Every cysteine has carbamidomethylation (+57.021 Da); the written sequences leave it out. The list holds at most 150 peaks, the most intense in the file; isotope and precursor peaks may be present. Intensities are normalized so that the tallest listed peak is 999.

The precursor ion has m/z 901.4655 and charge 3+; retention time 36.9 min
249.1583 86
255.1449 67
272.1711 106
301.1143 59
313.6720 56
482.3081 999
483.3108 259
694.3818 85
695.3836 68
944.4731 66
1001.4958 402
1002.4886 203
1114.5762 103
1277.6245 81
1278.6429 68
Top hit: KTSKYQYLGENIYIGSYPDPIPR - probable, 90%
Mods: none
Molecular formula: C125H188N30O37
Monoisotopic mass: 2701.3752 Da
Precursor mass error: -0.2 ppm
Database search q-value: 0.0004
Precursor neutral mass: 2701.375 Da
Residues the ladder does not order: K1-I12, S16-Y17, P18-D19, P20-I21, P22-R23
Labelled peaks: 255.1449 [y2-NH3]; 272.1711 [y2]; 301.1143 [internal GEN]; 482.3081 [y4]; 483.3108 [y4 13C]; 694.3818 [y6]; 695.3836 [y6 13C]; 944.4731 [y8]; 1001.4958 [y9]; 1114.5762 [y10]; 1277.6245 [y11]

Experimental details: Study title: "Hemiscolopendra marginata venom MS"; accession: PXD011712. The origin of the sample is Hemiscolopendra marginata. Conditions of this sample: material: whole venom; treatment: spiked with E. coli protein standards. Protein digestion was performed with trypsin. Acquisition was done on Q Exactive.